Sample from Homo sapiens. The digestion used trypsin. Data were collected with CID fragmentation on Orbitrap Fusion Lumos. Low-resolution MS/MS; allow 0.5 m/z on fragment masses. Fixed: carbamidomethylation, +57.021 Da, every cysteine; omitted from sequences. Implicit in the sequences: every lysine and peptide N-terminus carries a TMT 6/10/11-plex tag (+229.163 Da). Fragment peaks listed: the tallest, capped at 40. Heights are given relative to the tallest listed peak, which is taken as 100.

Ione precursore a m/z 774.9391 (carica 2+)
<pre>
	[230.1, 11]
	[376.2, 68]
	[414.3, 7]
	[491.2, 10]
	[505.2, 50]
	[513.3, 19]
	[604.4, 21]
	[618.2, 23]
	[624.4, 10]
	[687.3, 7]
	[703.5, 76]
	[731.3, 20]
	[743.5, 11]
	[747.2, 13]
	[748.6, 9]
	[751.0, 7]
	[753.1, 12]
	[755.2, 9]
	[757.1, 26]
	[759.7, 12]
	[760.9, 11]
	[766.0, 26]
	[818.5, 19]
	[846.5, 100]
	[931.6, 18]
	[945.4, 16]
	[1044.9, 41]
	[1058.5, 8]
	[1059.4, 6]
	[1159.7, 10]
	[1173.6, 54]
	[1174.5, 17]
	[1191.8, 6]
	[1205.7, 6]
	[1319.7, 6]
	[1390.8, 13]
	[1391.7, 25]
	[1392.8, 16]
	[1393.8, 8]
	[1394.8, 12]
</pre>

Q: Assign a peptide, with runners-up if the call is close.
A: {"CDILDVLDK": 0.99}

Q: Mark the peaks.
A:
b5 846.5
y4 703.5
y1 376.2
b8 1173.6
b2 505.2
y7 1044.9
parent-H2O^2 766.0
b3 618.2
y3 604.4
b4 731.3
y5 818.5
y6 931.6
b8 iso1 1174.5
b6 945.4
y2 491.2
y8 1159.7
b7 1058.5
b7 iso1 1059.4

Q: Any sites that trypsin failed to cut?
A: It has none.

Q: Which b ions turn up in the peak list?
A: b2, b3, b4, b5, b6, b7 and b8.